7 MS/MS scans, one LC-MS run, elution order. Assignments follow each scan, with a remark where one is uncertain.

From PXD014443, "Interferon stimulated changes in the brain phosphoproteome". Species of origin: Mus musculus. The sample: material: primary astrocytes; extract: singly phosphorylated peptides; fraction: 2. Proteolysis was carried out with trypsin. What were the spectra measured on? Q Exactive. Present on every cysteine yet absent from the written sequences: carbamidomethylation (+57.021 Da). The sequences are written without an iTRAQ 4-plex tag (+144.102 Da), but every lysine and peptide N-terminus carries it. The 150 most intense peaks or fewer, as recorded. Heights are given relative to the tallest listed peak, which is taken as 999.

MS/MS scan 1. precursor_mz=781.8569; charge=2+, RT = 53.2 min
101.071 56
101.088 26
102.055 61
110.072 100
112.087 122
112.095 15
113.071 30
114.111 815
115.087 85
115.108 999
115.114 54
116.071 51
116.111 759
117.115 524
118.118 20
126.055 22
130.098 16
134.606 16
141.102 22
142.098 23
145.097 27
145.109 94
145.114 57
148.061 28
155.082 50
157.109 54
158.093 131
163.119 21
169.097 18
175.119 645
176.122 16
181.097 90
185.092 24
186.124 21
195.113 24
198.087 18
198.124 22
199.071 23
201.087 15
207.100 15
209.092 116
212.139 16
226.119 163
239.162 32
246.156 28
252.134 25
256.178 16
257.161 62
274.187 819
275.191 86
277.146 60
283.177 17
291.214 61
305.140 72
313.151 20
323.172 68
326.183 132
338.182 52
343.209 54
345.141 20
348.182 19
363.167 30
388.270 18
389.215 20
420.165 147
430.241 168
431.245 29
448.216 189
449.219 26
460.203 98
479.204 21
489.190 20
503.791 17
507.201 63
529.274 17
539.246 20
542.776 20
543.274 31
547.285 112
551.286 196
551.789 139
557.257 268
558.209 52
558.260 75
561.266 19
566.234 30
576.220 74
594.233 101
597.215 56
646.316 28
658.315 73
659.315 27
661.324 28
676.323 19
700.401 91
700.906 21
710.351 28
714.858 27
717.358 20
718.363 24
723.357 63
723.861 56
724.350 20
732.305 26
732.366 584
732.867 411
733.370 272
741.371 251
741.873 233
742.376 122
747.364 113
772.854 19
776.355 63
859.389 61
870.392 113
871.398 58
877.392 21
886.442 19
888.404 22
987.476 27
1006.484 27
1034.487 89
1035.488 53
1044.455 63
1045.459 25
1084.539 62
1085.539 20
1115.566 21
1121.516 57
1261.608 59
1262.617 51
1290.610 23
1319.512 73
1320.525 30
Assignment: TSDVNDTQPPQSE selected as M+1, medium; alternatively TSDVNDTQ[+0.9840]PPQSE, very low
A deamidated peptide is hard to tell from a heavier isotope of the unmodified one.
Protein match: Myosin-10 (Myh10, Q61879); Residues: 1964-1976
Ion assignments for the first candidate: 101.071 (Imm-Q), 102.055 (Imm-E), 114.111 (tag reporter), 115.108 (tag reporter), 115.114 (tag reporter), 116.111 (tag reporter), 117.115 (tag reporter), 118.118 (tag reporter M+1), 145.109 (tag ion), 148.061 (y1+), 246.156 (b1+), 345.141 (y3-H2O+), 448.216 (b3+), 449.219 (b3+ M+1), 460.203 (y4+), 529.274 (b4-H2O+), 539.246 (y5-H2O+), 547.285 (b4+), 557.257 (y5+), 558.260 (y5+ M+1), 661.324 (b5+), 776.355 (b6+), 859.389 (b7-H2O+)

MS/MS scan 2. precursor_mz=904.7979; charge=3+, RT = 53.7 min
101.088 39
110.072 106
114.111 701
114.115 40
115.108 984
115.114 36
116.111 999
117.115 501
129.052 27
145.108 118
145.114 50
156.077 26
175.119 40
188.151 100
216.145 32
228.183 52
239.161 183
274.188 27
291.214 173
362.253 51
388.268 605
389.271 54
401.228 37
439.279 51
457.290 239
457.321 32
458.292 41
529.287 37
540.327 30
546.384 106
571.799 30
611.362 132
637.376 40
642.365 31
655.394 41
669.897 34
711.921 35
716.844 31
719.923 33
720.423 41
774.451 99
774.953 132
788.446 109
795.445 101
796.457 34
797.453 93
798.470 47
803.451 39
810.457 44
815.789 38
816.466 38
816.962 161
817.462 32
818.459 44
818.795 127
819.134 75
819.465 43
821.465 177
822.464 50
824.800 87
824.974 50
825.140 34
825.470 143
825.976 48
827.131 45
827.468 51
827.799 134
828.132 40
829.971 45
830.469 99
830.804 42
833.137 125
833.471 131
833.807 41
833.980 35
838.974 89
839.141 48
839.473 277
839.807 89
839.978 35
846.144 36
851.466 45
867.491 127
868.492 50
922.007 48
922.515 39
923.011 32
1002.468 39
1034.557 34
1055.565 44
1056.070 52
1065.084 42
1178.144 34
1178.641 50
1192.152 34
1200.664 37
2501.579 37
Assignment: AQGQIRS[+79.9663]PTKTHTPSPTS[+79.9663]PK selected as M+1, fairly high
Molecular formula: C102[13C]9H189N32[15N]3O39P2; Protein match: Adenylyl cyclase-associated protein 2 (Cap2, Q9CYT6); Residues: 294-313
Ion assignments: 110.072 (Imm-H), 114.111 (tag reporter), 114.115 (tag reporter), 115.108 (tag reporter), 115.114 (tag reporter), 116.111 (tag reporter), 117.115 (tag reporter), 145.108 (tag ion), 188.151 (a1+), 216.145 (b1+), 274.188 (y1-NH3+), 291.214 (y1+), 388.268 (y2+), 389.271 (y2+ M+1), 401.228 (b3+), 457.290 (y3-H3PO4+), 458.292 (y3-H3PO4+ M+1), 529.287 (b4+), 642.365 (b5+), 655.394 (y5-H3PO4+), 719.923 (b11-H3PO4++), 720.423 (b11-H3PO4++ M+1), 788.446 (b12-H3PO4++), 798.470 (b6+), 810.457 (int. PTKTHT), 824.974 (y13-H3PO4++), 825.470 (y13-H3PO4++ M+1), 825.976 (y13-H3PO4++ M+2), 838.974 (b13-H3PO4++), 839.473 (y7-H3PO4+), 867.491 (b7-H3PO4+), 868.492 (b7-H3PO4+ M+1)

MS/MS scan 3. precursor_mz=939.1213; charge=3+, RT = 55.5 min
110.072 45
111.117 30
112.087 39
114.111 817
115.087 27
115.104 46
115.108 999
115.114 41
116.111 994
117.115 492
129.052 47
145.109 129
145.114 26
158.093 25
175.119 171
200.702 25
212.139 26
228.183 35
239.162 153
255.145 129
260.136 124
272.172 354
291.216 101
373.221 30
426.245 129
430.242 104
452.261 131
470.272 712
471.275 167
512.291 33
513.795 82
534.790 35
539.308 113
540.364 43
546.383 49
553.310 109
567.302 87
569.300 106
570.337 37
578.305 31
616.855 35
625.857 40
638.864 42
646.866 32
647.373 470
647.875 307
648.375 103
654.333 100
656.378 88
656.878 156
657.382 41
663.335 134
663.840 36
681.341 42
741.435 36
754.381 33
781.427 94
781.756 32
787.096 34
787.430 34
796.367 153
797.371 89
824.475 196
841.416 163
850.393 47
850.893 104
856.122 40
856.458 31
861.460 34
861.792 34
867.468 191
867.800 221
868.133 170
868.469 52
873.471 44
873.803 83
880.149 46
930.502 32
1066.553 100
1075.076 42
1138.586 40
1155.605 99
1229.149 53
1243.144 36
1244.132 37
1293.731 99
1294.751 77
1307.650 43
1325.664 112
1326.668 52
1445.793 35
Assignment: DLGHNDKSST[+79.9663]PGLKSNT[+79.9663]PTPR selected as M+1, low; alternatively DLGHNDKSST[+79.9663]PGLKSNTPT[+79.9663]PR selected as M+1, very low
The peaks do not settle the modification site.
Protein match: Transducin-like enhancer protein 3 (Tle3, Q08122); Residues: 303-323
Ion assignments for the first candidate: 110.072 (Imm-H), 112.087 (Imm-R-NH3), 114.111 (tag reporter), 115.104 (tag reporter), 115.108 (tag reporter), 115.114 (tag reporter), 116.111 (tag reporter), 117.115 (tag reporter), 145.109 (tag ion), 158.093 (y1-NH3+), 175.119 (y1+), 255.145 (y2-NH3+), 260.136 (b1+), 272.172 (y2+), 373.221 (b2+), 430.242 (b3+), 452.261 (y4-H2O+), 470.272 (y4+), 471.275 (y4+ M+1), 513.795 (y8-H3PO4++), 534.790 (b7++), 539.308 (a4+), 540.364 (int. PGLK), 553.310 (y5-H3PO4+), 567.302 (b4+), 569.300 (b8-H2O++), 570.337 (y9-H3PO4++), 578.305 (b8++), 647.373 (y11-H3PO4++), 647.875 (y11-H3PO4++ M+1), 648.375 (y11-H3PO4++ M+2), 663.335 (b5-H2O+), 681.341 (b5+), 741.435 (int. PGLKSN), 754.381 (y7-H3PO4+), 796.367 (b6+), 797.371 (b6+ M+1), 1138.586 (b8-NH3+), 1155.605 (b8+), 1293.731 (y11-H3PO4+), 1325.664 (b10-H3PO4+), 1326.668 (b10-H3PO4+ M+1)

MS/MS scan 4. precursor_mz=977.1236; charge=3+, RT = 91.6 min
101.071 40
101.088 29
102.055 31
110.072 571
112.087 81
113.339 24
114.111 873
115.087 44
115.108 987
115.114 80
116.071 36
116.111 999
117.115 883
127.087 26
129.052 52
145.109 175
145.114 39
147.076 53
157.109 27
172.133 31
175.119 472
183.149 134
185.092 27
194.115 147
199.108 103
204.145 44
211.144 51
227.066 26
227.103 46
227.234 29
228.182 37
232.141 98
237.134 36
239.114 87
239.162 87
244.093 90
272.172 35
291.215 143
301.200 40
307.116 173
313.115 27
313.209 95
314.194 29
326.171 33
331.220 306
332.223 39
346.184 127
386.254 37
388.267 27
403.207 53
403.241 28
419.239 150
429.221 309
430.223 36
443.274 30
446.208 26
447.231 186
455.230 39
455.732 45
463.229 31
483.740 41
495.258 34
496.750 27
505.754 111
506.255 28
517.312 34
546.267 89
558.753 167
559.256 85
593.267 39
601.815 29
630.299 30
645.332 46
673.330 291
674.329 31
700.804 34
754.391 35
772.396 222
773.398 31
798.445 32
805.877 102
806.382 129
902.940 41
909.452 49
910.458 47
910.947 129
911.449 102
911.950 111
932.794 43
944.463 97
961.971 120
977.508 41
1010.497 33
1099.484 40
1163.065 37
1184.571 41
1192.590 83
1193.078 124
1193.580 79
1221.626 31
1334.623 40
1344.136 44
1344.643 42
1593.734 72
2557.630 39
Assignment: SNTPEVHTPLPISQS[+79.9663]PENESNDRR selected as M+1, fairly high
Molecular formula: C115[13C]3H191N37[15N]O47P; Protein match: Histone-lysine N-methyltransferase 2A (Kmt2a, P55200); Residues: 502-525
Ion assignments: 101.071 (Imm-Q), 102.055 (Imm-E), 110.072 (Imm-H), 112.087 (Imm-R-NH3), 114.111 (tag reporter), 115.108 (tag reporter), 115.114 (tag reporter), 116.111 (tag reporter), 117.115 (tag reporter), 145.109 (tag ion), 157.109 (y1-H2O+), 175.119 (y1+), 183.149 (int. PL-CO), 199.108 (int. TP), 204.145 (a1+), 211.144 (int. PL), 227.103 (int. PE), 232.141 (b1+), 237.134 (int. VH), 239.114 (int. HT), 244.093 (int. EN), 313.209 (y2-H2O+), 314.194 (y2-NH3+), 326.171 (int. PEV), 331.220 (y2+), 332.223 (y2+ M+1), 346.184 (b2+), 419.239 (a3+), 429.221 (b3-H2O+), 430.223 (b3-H2O+ M+1), 447.231 (b3+), 455.230 (b7++), 455.732 (b7++ M+1), 463.229 (int. PEVH), 496.750 (b8-H2O++), 505.754 (b8++), 506.255 (b8++ M+1), 558.753 (y9++), 559.256 (y9++ M+1), 593.267 (y10-H3PO4++), 601.815 (b10-H2O++), 630.299 (y5-NH3+), 645.332 (a5+), 673.330 (b5+), 674.329 (b5+ M+1), 700.804 (y12-H3PO4++), 754.391 (b6-H2O+), 772.396 (b6+), 773.398 (b6+ M+1), 805.877 (y14-H3PO4++), 806.382 (y14-H3PO4++ M+1), 909.452 (b7+), 910.458 (b7+ M+1), 910.947 (y16-H3PO4++), 911.449 (y16-H3PO4++ M+1), 911.950 (y16-H3PO4++ M+2), 1010.497 (b8+), 1099.484 (y9-NH3+), 1192.590 (y21-H3PO4++)

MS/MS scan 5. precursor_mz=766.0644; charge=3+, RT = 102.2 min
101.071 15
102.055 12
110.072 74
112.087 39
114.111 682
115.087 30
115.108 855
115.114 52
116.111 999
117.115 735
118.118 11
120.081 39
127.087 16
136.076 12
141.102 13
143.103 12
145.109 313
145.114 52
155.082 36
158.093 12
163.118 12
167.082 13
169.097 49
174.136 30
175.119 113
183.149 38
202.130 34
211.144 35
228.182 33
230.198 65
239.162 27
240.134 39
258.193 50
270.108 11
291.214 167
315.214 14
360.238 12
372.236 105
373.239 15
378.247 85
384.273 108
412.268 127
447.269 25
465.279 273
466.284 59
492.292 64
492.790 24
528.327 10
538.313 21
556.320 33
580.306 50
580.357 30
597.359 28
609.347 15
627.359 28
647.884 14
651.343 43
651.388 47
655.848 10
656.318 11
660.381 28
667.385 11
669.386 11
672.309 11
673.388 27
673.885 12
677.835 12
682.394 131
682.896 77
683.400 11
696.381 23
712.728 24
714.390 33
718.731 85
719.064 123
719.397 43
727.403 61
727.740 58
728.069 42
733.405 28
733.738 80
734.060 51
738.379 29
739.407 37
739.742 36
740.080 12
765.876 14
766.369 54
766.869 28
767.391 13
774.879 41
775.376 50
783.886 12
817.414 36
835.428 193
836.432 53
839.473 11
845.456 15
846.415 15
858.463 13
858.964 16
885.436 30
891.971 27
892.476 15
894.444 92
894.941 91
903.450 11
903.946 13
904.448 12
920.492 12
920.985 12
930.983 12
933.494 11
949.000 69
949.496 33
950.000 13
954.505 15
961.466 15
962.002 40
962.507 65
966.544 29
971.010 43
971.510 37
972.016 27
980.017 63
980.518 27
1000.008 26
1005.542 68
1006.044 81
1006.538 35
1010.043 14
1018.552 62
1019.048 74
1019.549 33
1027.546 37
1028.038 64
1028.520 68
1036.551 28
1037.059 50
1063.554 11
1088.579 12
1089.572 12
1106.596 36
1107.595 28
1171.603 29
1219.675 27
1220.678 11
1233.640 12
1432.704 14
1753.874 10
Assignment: LGGPSASLRPLTS[+79.9663]PSAN[+0.9840]SSK, fairly high
Molecular formula: C89[13C]6H163N26[15N]2O35P; Protein match: Tether containing UBX domain for GLUT4 (Aspscr1, Q8VBT9); Residues: 267-286
Ion assignments: 112.087 (Imm-R-NH3), 114.111 (tag reporter), 115.108 (tag reporter), 115.114 (tag reporter), 116.111 (tag reporter), 117.115 (tag reporter), 118.118 (tag reporter M+1), 145.109 (tag ion), 230.198 (a1+), 258.193 (b1+), 291.214 (y1+), 315.214 (b2+), 360.238 (y2-H2O+), 372.236 (b3+), 373.239 (b3+ M+1), 378.247 (y2+), 447.269 (y3-H2O+), 465.279 (y3+), 466.284 (y3+ M+1), 492.292 (b9++), 492.790 (b9++ M+1), 528.327 (a5+), 538.313 (b5-H2O+), 556.320 (b5+), 580.306 (y4+), 597.359 (b11++), 609.347 (b6-H2O+), 627.359 (b6+), 647.884 (b12++), 651.343 (y5+), 682.394 (b13-H3PO4++), 682.896 (b13-H3PO4++ M+1), 683.400 (b13-H3PO4++ M+2), 696.381 (b7-H2O+), 714.390 (b7+), 733.405 (parent-H3PO4+++), 738.379 (y6+), 817.414 (y7-H2O+), 835.428 (y7+), 836.432 (y7+ M+1), 954.505 (b19-H3PO4++), 966.544 (b9-NH3+), 971.010 (y19-H3PO4++), 971.510 (y19-H3PO4++ M+1), 972.016 (y19-H3PO4++ M+2)

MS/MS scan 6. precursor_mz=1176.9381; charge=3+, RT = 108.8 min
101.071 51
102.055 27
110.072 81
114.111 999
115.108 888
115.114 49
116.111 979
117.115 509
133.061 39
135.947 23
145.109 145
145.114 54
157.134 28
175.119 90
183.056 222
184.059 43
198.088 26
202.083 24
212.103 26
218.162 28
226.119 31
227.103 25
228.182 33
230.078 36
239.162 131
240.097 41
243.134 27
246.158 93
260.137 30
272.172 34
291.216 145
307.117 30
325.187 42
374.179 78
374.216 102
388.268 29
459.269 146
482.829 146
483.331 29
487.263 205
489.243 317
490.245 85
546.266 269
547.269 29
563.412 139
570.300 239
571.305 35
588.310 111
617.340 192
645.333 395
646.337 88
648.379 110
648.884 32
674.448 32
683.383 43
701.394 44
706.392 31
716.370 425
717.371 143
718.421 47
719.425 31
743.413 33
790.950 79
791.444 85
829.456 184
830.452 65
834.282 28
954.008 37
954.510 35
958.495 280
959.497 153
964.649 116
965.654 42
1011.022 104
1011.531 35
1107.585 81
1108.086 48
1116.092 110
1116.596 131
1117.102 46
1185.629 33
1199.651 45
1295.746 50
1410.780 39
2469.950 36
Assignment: TQDGVALEIQPLNS[+79.9663]QEGLDSEDKEKK selected as M+1, fairly high
Molecular formula: C136[13C]12H248N37[15N]4O55P; Protein match: Plasma membrane calcium-transporting ATPase 4 (Atp2b4, Q6Q477); Residues: 316-341
Ion assignments: 101.071 (Imm-Q), 102.055 (Imm-E), 114.111 (tag reporter), 115.108 (tag reporter), 115.114 (tag reporter), 116.111 (tag reporter), 117.115 (tag reporter), 145.109 (tag ion), 218.162 (a1+), 226.119 (int. QP), 243.134 (int. LE), 246.158 (b1+), 291.216 (y1+), 325.187 (int. PLN), 374.216 (b2+), 482.829 (y4++), 483.331 (y4++ M+1), 489.243 (b3+), 490.245 (b3+ M+1), 546.266 (b4+), 547.269 (b4+ M+1), 563.412 (y2+), 617.340 (a5+), 645.333 (b5+), 646.337 (b5+ M+1), 648.379 (y7++), 648.884 (y7++ M+1), 674.448 (y3-H2O+), 716.370 (b6+), 717.371 (b6+ M+1), 790.950 (y10++), 829.456 (b7+), 830.452 (b7+ M+1), 954.008 (y13-H3PO4++), 954.510 (y13-H3PO4++ M+1), 958.495 (b8+), 959.497 (b8+ M+1), 964.649 (y4+), 965.654 (y4+ M+1), 1011.022 (y14-H3PO4++), 1011.531 (y14-H3PO4++ M+1), 1116.092 (y16-H3PO4++), 1116.596 (y16-H3PO4++ M+1), 1117.102 (y16-H3PO4++ M+2), 1199.651 (b10+), 1295.746 (y7+), 1410.780 (y8+)

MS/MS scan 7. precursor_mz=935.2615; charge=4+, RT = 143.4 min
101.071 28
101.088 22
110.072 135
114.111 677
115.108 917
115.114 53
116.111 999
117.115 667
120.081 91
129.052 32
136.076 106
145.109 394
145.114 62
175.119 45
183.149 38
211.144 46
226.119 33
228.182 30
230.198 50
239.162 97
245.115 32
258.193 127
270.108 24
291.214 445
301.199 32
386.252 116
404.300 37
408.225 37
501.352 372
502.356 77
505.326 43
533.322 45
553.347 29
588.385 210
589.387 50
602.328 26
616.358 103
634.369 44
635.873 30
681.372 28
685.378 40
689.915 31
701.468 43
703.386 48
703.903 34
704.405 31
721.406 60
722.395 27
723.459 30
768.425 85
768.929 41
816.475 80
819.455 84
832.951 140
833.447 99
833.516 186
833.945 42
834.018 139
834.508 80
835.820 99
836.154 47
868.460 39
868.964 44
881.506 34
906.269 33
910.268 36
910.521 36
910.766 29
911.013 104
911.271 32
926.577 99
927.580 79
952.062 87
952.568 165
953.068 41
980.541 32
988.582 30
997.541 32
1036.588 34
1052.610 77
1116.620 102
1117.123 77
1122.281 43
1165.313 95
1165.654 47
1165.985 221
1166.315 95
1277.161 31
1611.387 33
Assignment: IQFTSLYHKEEAPAS[+79.9663]PLRPLYPQISPLK selected as M+2, high
Molecular formula: C163[13C]9H272N40[15N]3O47P; Protein match: Forkhead box protein K1 (Foxk1, P42128); Residues: 185-212
Ion assignments: 101.071 (Imm-Q), 110.072 (Imm-H), 114.111 (tag reporter), 115.108 (tag reporter), 115.114 (tag reporter), 116.111 (tag reporter), 117.115 (tag reporter), 120.081 (Imm-F), 136.076 (Imm-Y), 145.109 (tag ion), 183.149 (int. PL-CO), 211.144 (int. PL), 226.119 (int. PQ), 230.198 (a1+), 258.193 (b1+), 291.214 (y1+), 386.252 (b2+), 404.300 (y2+), 501.352 (y3+), 502.356 (y3+ M+1), 505.326 (a3+), 533.322 (b3+), 588.385 (y4+), 589.387 (y4+ M+1), 602.328 (int. KEEA), 616.358 (b4-H2O+), 634.369 (b4+), 701.468 (y5+), 703.386 (b5-H2O+), 703.903 (b9++), 704.405 (b9++ M+1), 721.406 (b5+), 768.425 (b10++), 768.929 (b10++ M+1), 816.475 (b6-H2O+), 832.951 (b11++), 833.447 (b11++ M+1), 833.516 (y13++), 833.945 (b11++ M+2), 834.018 (y13++ M+1), 868.460 (b12++), 868.964 (b12++ M+1), 910.268 (parent-H3PO4++++), 910.521 (parent-H3PO4++++ M+1), 910.766 (parent-H3PO4++++ M+2), 911.013 (parent-H3PO4++++ M+3), 926.577 (y7+), 927.580 (y7+ M+1), 952.062 (y16-H3PO4++), 952.568 (y16-H3PO4++ M+1), 953.068 (y16-H3PO4++ M+2), 997.541 (b7+), 1036.588 (y17++), 1116.620 (y19-H3PO4++), 1117.123 (y19-H3PO4++ M+1)